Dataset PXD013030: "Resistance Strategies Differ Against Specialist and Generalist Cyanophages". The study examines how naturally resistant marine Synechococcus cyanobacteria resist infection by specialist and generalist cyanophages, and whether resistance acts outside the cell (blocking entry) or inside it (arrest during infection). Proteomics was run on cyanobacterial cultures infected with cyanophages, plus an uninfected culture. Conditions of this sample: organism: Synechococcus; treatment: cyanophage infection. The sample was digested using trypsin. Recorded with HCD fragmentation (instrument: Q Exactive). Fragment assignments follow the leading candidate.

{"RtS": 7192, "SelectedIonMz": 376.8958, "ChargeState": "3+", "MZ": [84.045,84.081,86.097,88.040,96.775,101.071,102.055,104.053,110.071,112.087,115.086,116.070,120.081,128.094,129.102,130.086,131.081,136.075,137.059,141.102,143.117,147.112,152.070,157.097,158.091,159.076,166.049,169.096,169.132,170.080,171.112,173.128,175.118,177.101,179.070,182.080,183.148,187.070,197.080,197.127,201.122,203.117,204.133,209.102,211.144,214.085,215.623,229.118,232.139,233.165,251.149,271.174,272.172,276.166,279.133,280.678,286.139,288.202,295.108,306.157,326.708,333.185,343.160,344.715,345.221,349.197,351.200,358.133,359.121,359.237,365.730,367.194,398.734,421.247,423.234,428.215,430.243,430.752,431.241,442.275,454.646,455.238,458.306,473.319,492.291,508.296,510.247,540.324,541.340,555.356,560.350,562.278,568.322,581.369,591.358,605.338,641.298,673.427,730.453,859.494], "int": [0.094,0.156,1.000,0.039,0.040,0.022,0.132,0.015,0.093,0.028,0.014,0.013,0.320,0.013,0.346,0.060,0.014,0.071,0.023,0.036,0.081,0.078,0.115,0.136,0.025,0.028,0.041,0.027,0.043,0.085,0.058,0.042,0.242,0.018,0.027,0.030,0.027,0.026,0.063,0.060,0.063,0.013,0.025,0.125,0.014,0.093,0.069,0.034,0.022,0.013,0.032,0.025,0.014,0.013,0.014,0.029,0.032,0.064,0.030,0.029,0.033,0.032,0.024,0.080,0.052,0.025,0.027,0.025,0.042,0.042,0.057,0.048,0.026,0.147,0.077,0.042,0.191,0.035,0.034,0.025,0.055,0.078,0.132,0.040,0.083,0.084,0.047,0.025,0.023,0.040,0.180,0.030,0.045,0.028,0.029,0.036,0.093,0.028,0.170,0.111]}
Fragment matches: {"immonium E-H2O": 84.045, "immonium L/I": 86.097, "immonium E": 102.055, "immonium R-NH3": 112.087, "a2": 143.117, "y1-NH3": 158.091, "b2": 171.112, "y1": 175.118, "y2-NH3": 271.174, "y4^2+": 280.678, "int(GVE)": 286.139, "y2": 288.202, "int(GVEG)": 343.160, "y6^2+": 365.730, "y3": 473.319, "y9^2+": 508.296, "y4": 560.350, "y5": 673.427, "y6": 730.453, "y7": 859.494}
Sequences that fit:
- LGVEGISK[Carbamidomethyl]LR, 75%
Observed mass: 1127.666 Da